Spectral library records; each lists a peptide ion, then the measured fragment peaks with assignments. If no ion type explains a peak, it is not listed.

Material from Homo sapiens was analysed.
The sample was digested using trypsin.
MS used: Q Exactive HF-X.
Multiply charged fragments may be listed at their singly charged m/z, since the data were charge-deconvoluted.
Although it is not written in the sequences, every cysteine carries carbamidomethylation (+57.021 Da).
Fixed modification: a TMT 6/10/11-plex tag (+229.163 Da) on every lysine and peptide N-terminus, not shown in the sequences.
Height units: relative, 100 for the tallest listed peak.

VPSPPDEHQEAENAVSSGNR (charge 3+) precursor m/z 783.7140
110.072	100	imm(H)
175.119	21	y1+
230.171	82	cleaved tag
249.099	14	internal-EH-H2O
266.125	10	internal-HQ
267.110	17	internal-EH
301.244	59	a1+
310.141	28	internal-PPD
329.239	95	b1+
395.168	8	internal-EHQ
433.216	7	y4+
439.183	19	internal-PPDE
494.226	8	y10-NH3++
495.314	11	b3-H2O+
513.325	46	b3+
520.249	26	y5+
619.318	13	y6+
623.268	7	internal-PSPPDE
690.355	15	y7+
804.398	28	y8+
822.458	44	b6+
923.507	8	a7+
933.440	22	y9+
951.501	50	b7+
1004.479	42	y10+
1060.565	15	a8+
1088.560	28	b8+
1115.512	8	y11-H2O+
1133.521	48	y11+
1216.619	22	b9+
1243.568	10	y12-H2O+
1244.554	19	y12-NH3+
1261.579	34	y12+
1345.661	22	b10+
1739.760	10	y16+
1818.793	14	y17-H2O+
1836.816	35	y17+
Confidence: very high

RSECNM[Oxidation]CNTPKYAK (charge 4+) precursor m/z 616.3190
230.171	66	cleaved tag
376.277	20	y1+
447.314	22	y2+
574.353	9	a3+
602.348	10	b3+
610.379	28	y3+
848.427	25	a5+
876.421	21	b5+
967.637	10	y4+
1064.690	100	y5+
1119.492	10	b7-CH4SO+
1165.740	24	y6+
1233.534	22	b8-CH4SO+
1279.781	29	y7+
1439.812	19	y8+
Confidence: very high